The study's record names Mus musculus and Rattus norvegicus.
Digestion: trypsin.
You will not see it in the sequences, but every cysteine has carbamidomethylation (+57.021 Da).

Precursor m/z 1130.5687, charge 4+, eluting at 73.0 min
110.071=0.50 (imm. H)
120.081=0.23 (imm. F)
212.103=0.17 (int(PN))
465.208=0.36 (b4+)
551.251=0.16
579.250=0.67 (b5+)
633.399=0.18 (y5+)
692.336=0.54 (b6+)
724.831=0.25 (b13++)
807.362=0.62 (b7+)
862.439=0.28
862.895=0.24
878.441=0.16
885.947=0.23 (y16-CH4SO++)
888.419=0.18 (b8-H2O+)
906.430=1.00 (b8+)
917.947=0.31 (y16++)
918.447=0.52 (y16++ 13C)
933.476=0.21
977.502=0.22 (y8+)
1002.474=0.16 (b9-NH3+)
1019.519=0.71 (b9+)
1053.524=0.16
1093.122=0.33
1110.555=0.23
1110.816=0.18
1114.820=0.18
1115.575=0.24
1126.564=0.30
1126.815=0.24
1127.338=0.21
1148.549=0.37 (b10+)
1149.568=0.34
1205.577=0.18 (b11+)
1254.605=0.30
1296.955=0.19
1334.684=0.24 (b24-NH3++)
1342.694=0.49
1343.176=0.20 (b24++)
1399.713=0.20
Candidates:
- (fo)-LGEHNIDVLEGNEQFINAAKIITHPNFNGNTLDNDIM(ox)LIK (unlikely, 35%)
- something unlisted (likely, 65%)